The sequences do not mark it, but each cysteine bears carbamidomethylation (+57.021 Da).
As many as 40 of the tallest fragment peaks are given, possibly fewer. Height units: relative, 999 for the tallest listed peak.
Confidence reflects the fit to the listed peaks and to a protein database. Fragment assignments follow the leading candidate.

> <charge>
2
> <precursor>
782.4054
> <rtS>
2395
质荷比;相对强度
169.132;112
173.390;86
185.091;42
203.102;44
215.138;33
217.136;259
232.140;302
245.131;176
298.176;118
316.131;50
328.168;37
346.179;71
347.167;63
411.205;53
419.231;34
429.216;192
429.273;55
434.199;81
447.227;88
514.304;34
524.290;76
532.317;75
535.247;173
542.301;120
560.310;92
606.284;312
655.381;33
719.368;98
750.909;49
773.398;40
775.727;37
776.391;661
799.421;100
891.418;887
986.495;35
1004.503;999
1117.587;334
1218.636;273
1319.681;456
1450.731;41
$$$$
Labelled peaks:
y2+	232.140
y3+	347.167
y4+	434.199
y5+	535.247
y6+	606.284
y7+	719.368
y8+	776.391
y9+	891.418
y10+	1004.503
y11+	1117.587
y12+	1218.636
y13+	1319.681
y14+	1450.731
b2+	245.131
b3+	346.179
b4+	447.227
b5+	560.310
y10-H2O+	986.495
b3-H2O+	328.168
b4-H2O+	429.216
b5-H2O+	542.301
b6-H2O+	655.381
a2+	217.136
a4+	419.231
a5+	532.317
prec-H2O++	773.398
int. TT-H2O	185.091
int. TT	203.102
int. TL	215.138
int. TTLL	429.273
Candidate: IMTTLLN[Deamidated]GLATSN[Deamidated]GR, high
Formula: C65H114N18O24S
Monoisotopic mass: 1562.7974 Da
Matched intensity: 90%
Backbone bonds with an ion: 13 of 14
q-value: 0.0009
Protein: Beta-ketoadipyl-CoA thiolase (pcaF2, A0A0D8FSY7)
Taxon: Ferrimicrobium acidiphilum
Observed mass: 1562.796 Da
Order taken from the database: G14-R15

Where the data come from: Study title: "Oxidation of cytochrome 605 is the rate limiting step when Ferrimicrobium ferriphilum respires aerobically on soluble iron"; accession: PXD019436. organism=Ferrimicrobium acidiphilum DSM 19497. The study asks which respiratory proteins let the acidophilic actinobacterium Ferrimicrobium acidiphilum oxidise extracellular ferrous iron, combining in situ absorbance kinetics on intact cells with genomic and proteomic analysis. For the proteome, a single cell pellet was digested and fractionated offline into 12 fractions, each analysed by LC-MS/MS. Sample conditions: run type: fraction series; strain: DSM 19497; material: cells; fraction: basic reverse phase fraction 03. enzyme=trypsin. Run on Orbitrap Fusion, fragmented with HCD.